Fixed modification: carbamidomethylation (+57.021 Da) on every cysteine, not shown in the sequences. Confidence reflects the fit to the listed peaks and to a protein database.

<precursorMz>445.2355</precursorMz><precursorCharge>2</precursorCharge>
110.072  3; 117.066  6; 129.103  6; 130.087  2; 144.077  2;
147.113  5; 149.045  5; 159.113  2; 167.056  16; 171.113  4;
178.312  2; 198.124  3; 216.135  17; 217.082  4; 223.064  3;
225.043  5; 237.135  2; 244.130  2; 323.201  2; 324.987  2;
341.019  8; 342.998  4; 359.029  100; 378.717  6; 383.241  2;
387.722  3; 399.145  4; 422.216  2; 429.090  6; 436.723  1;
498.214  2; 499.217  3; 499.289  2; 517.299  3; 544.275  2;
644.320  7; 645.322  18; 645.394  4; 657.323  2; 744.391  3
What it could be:
- DEKEQIK - 90%
Modifications: none; Formula: C37H64N10O15; Monoisotopic mass: 888.4553 Da; Mass error: +1.3 ppm; Cleavages seen: 4 of 6; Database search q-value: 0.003
Marked peaks: 129.10 y1-H2O, 130.09 y1-NH3, 147.11 y1, 217.08 a2, 323.20 y5^2, 378.72 y6-H2O^2, 387.72 y6^2, 436.72 p-NH3^2, 499.29 y4-H2O, 517.30 y4, 645.39 y5

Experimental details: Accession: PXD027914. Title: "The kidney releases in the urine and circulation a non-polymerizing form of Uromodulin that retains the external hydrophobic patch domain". Sample: Homo sapiens. Sample details: method: Orbitrap Fusion Lumos, trypsin digest, EThcD. Cleaved with trypsin. MS/MS fragmentation: HCD.